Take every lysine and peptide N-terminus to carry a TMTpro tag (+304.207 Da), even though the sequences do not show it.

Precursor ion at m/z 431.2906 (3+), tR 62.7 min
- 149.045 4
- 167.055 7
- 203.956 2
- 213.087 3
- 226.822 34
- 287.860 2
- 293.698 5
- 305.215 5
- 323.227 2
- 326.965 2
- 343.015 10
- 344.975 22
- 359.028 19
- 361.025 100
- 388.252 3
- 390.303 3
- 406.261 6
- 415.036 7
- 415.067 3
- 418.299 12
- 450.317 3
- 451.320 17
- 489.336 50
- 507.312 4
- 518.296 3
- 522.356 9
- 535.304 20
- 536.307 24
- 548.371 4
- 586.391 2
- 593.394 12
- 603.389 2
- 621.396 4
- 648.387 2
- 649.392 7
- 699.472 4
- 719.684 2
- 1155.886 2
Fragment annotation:
305.215,cleaved tag
390.303,a1
418.299,b1
451.320,y1
489.336,b2
522.356,y2
586.391,b3
593.394,y3
699.472,b4
Best hit: LAPIAAK, high
Molecular formula: C48[13C]14H108N10[15N]4O14
Theoretical neutral mass: 1290.8521 Da
Error: -1.6 ppm
Bond coverage: 6 of 6
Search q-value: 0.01
Precursor neutral mass: 1290.850 Da

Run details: Proteins were proteolysed with trypsin. Measured on Orbitrap Fusion Lumos.